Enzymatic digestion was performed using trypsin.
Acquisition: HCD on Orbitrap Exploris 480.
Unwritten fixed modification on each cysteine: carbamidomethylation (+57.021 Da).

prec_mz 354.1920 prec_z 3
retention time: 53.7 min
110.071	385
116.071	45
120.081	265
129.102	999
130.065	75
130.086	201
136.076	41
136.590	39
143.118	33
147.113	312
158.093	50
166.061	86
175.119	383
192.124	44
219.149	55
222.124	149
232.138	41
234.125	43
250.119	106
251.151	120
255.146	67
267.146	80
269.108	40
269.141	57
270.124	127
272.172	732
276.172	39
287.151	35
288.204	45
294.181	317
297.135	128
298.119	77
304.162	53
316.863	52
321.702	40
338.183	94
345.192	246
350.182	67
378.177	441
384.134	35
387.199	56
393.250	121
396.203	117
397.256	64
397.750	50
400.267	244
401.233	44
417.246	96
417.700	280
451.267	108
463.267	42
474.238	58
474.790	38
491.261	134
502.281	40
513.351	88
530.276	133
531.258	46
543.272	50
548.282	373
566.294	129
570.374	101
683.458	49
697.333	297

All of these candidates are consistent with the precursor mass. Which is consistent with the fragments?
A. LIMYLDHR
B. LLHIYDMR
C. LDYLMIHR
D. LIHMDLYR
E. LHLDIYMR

Candidate D. Matched b and y ions per candidate: 3 for A, 4 for B, 2 for C, 7 for D and 4 for E.

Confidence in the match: 99%
Annotated peaks: imm H 110.071; imm Y 136.076; y1-17 158.093; y1 175.119; y2 338.183; HMD internal 384.134; y6^2 417.700; y3 451.267; y7^2 474.238; y4-18 548.282; y4 566.294; y5 697.333